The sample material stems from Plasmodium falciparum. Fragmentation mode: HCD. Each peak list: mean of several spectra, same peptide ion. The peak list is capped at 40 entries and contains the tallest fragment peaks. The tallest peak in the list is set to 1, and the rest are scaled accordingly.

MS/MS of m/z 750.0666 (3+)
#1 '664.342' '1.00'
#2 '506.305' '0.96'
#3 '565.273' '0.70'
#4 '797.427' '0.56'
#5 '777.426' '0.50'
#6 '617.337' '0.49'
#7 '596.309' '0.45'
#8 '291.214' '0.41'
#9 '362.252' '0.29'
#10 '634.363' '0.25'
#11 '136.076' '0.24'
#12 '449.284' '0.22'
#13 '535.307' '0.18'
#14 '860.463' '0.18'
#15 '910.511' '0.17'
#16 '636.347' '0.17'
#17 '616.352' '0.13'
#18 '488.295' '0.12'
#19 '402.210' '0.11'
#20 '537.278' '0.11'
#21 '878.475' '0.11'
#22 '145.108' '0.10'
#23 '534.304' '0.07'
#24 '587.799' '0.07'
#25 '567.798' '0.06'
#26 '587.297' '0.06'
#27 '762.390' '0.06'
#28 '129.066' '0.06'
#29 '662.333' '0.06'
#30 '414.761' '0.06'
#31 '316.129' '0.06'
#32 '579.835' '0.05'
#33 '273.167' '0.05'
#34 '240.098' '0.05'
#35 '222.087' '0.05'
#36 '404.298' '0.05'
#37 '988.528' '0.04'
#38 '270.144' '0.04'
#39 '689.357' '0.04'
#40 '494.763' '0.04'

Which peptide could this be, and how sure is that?
* (+144.10)-QEYVLTQQGFIYQGSAK(+144.10) [99%]

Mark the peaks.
[(136.076, "immonium Y"), (145.108, "intact tag"), (273.167, "b1"), (291.214, "y1"), (362.252, "y2"), (402.210, "b2"), (449.284, "y3"), (488.295, "y4-H2O"), (506.305, "y4"), (537.278, "a3"), (565.273, "b3"), (616.352, "y5-H2O"), (617.337, "y5-NH3"), (634.363, "y5"), (636.347, "a4"), (664.342, "b4"), (777.426, "b5"), (797.427, "y6"), (860.463, "b6-H2O"), (878.475, "b6"), (910.511, "y7")]

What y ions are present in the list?
y1, y2, y3, y4, y5, y6 and y7.

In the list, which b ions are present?
b1, b2, b3, b4, b5 and b6.